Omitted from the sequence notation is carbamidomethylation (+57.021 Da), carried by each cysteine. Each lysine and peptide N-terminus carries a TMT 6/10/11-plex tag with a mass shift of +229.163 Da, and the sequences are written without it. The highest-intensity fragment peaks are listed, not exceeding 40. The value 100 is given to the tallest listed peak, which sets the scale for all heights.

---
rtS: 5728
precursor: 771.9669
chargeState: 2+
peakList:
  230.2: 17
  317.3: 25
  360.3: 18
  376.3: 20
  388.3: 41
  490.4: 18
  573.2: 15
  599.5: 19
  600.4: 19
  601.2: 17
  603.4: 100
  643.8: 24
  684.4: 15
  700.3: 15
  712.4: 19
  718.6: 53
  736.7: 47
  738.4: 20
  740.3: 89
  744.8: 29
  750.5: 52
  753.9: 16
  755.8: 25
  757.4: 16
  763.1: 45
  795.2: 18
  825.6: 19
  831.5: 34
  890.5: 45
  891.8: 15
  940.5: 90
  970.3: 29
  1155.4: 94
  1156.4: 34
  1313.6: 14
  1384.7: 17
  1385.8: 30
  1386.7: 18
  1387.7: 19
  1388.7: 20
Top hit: SAPGGILDLNK (99%)
Modifications: only the fixed ones
Precursor error: +0.6 ppm
Backbone bonds with an ion: 8 of 10
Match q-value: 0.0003
From protein: Transcription factor E2F6 (E2F6, O75461)
Residues: 81-91
Protein's organism: Homo sapiens
Order taken from the database: P3-G5
Peaks accounted for:
376.3 y1+ +K
490.4 y2+ +N
603.4 y3+ +L
718.6 y4+ +D
831.5 y5+ +L
1155.4 y9+
317.3 b1+ +S
388.3 b2+ +A
599.5 b5+ +PGG
712.4 b6+ +I
825.6 b7+ +L
940.5 b8+ +D
360.3 a2+
684.4 a6+
763.1 precursor-H2O++
1156.4 y9+ iso1

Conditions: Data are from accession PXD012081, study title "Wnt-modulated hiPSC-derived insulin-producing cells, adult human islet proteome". The sample was taken from Homo sapiens. Sample conditions: run type: fraction series; material: hiPSC-derived pancreatic endocrine cells and adult pancreatic islets (mixed in TMT pool); extract: basic pH reversed-phase peptide fraction. Digestion: trypsin. The measurements used Orbitrap Fusion as the mass spectrometer and CID for fragmentation. The fragment scans are low resolution (about ±0.5 m/z).